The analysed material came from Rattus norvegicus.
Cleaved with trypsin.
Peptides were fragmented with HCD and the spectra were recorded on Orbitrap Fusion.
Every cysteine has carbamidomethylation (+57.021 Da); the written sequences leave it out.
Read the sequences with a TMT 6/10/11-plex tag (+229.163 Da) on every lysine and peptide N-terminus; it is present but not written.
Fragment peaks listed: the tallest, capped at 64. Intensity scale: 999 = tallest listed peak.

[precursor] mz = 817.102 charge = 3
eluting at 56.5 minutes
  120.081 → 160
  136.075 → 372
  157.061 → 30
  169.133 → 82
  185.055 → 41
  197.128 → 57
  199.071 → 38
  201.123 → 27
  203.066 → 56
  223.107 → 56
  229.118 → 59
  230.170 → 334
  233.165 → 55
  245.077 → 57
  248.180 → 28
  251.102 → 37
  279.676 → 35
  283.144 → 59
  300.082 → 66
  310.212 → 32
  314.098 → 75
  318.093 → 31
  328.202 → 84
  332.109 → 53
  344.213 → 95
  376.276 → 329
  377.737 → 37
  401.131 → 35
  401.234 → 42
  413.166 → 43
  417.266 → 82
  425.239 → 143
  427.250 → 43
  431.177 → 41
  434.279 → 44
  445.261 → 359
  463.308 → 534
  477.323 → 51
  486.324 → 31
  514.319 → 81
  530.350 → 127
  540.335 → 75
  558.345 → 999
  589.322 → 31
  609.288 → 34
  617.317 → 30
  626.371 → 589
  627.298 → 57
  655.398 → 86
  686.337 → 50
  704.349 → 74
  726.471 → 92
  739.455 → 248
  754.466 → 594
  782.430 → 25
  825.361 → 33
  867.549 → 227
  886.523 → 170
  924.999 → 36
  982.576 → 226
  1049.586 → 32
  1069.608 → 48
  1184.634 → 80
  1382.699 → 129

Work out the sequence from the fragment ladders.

Charge 3+ and m/z 817.102 put the neutral mass of the precursor at 2448.284 Da.

Here is the y series, read from the C-terminus and starting from water plus a proton (19.018):
y1 376.276: +357.258 = K(+229.16)
y2 463.308: +87.032 = S
y3 626.371: +163.063 = Y
y4 739.455: +113.084 = L/I
y5 886.523: +147.068 = F
y6 1049.586: +163.063 = Y
What remains between the final y ion and the whole peptide (MH+)? 1399.71 = an unread stretch

b-ion series, N-terminus onward, starting at 1.007 (a proton):
b1 344.213: +343.206 = N with the terminal +229.16
b2 445.261: +101.048 = T
b3 558.345: +113.084 = L/I
b4 655.398: +97.053 = P
b5 754.466: +99.068 = V
b6 867.549: +113.083 = L/I
b7 982.576: +115.027 = D
b8 1069.608: +87.032 = S
b9 1184.634: +115.026 = D

b 1184.634 plus y 1049.586 differs from the neutral mass plus two protons by 216.08 = maybe D + T, or E + S; order not shown

Together the steps give NTLPVLDSD{216.08}YFLYSK, with each open stretch written as its mass. L = Leu or Ile.

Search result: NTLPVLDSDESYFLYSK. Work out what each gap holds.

- ES: calculated 216.075, observed 216.08
Whole peptide: calculated 2448.283 Da, measured 2448.284.

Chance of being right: 99%
What each peak is: imm F 120.081; imm Y 136.075; int PV-CO 169.133; int DS-H2O 185.055; int PV 197.128; int LD-CO 201.123; int DS 203.066; int SY-CO 223.107; int LD 229.118; tag ion 230.170; int DE 245.077; int SY 251.102; int DSD-H2O 300.082; int LPV 310.212; int SDE-H2O 314.098; int DSD 318.093; int SDE 332.109; b1 344.213; y1 376.276; a2 417.266; int PVLD 425.239; b2-H2O 427.250; int LDSD 431.177; b2 445.261; y2 463.308; a3 530.350; b3-H2O 540.335; b3 558.345; y3 626.371; int PVLDSD 627.298; b4 655.398; a5 726.471; y4 739.455; b5 754.466; b6 867.549; y5 886.523; b7 982.576; y6 1049.586; b8 1069.608; b9 1184.634; b11-H2O 1382.699